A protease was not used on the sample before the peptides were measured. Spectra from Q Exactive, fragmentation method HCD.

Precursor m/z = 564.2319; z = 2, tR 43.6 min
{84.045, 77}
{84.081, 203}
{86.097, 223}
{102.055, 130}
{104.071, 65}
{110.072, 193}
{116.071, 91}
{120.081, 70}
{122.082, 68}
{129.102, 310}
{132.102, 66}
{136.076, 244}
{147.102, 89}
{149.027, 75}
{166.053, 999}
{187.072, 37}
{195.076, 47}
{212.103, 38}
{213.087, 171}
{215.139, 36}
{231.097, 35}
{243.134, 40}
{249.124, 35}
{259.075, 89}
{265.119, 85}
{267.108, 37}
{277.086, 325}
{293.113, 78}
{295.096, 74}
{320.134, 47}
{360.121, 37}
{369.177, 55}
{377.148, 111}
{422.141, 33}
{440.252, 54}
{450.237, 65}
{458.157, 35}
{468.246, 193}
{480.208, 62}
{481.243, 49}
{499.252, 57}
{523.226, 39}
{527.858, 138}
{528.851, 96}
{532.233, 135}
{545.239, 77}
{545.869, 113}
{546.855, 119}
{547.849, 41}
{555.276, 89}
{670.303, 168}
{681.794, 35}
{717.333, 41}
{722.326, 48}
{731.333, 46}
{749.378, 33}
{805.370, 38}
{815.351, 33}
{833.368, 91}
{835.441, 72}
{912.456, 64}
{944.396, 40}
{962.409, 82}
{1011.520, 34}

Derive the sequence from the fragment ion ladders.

Converting the precursor at m/z 564.2319 (2+) to neutral mass gives 1126.449 Da.

y series from the C-terminal end, starting value H2O + H+ (19.018):
y1 166.053: +147.035 = M(+15.99)
y2 295.096: +129.043 = E
y3 458.157: +163.061 = Y
Final y -> MH+: 669.30 = an unassigned stretch

b ions: N-terminus first, starting mass one proton (1.007):
b ion 369.177: +368.170 = an unassigned stretch
b ion 468.246: +99.069 = V
b ion 555.276: +87.030 = S
b ion 670.303: +115.027 = D
b ion 833.368: +163.065 = Y
b ion 962.409: +129.041 = E
Between the last b ion and the whole peptide (MH+ - H2O): 147.04 = M(+15.99)

Putting the steps together: {368.170}VSDYEM[Oxidation]. This is not a full sequence.

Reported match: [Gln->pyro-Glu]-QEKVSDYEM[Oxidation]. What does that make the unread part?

368.170 Da is [Gln->pyro-Glu]-QEK, whose residues add up to 368.170.
Calculated mass 1126.449 Da; observed 1126.449 Da.

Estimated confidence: 99%
Fragment annotation: 84.045: a1 | 84.081: imm. K-NH3 | 102.055: imm. E | 136.076: imm. Y | 166.053: y1 | 213.087: a2 | 231.097: y2-CH4SO | 265.119: int YE-CO | 277.086: y2-H2O | 293.113: int YE | 295.096: y2 | 369.177: b3 | 440.252: a4 | 450.237: b4-H2O | 458.157: y3 | 468.246: b4 | 532.233: precursor-CH4SO++ | 555.276: b5 | 670.303: b6 | 805.370: a7 | 815.351: b7-H2O | 833.368: b7 | 944.396: b8-H2O | 962.409: b8